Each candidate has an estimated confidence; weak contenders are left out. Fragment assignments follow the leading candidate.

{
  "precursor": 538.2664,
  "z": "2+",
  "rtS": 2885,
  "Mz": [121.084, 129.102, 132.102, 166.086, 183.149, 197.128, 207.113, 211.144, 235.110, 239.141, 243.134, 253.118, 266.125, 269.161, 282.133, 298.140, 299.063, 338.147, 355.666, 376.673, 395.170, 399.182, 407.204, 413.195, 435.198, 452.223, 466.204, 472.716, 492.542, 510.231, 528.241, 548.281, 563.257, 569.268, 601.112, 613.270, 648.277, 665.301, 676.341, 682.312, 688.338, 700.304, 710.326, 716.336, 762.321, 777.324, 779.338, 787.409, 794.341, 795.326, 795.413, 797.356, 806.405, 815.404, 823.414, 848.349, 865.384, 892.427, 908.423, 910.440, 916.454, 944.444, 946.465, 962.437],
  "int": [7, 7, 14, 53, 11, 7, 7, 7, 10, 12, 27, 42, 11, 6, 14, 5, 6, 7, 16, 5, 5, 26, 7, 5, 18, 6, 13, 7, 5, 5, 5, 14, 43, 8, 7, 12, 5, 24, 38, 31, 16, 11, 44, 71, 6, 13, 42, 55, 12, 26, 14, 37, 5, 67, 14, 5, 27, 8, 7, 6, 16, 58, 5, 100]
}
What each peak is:
* 166.09 = y1
* 183.15 = a2
* 211.14 = b2
* 235.11 = y2-H2O
* 253.12 = y2
* 298.14 = PAE internal
* 338.15 = AEH internal
* 413.20 = HQF internal
* 435.20 = PAEH internal
* 466.20 = AEHQ internal
* 472.72 = y8-H2O++
* 510.23 = y4-H2O
* 528.24 = y4
* 548.28 = b5
* 563.26 = PAEHQ internal
* 648.28 = y5-NH3
* 665.30 = y5
* 676.34 = b6
* 710.33 = PAEHQF internal
* 777.32 = y6-NH3
* 794.34 = y6
* 795.41 = a7
* 823.41 = b7
* 848.35 = y7-NH3
* 865.38 = y7
* 892.43 = b8-H2O
* 910.44 = b8
* 962.44 = y8
Proposed peptides:
* LPAEHQFSF	secure
Mods: none; Calculated mass: 1074.5134 Da; Error: +4.5 ppm; Bond coverage: 8 of 8; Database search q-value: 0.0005

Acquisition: Organism of origin: Homo sapiens. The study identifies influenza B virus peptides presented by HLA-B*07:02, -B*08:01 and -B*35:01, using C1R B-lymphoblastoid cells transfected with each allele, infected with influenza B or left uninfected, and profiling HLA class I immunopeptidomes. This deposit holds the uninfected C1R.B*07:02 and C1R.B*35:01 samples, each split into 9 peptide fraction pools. Conditions of this sample: strain: C1R.B*35:01; material: B-lymphoblastoid cells; genotype: transfected with HLA-B*35:01; treatment: uninfected; extract: HLA class I peptides immunopurified with W6/32 antibody; fraction: pool 2. Which protease was used? None; the peptides were measured undigested. The experiment used Q Exactive as its mass spectrometer.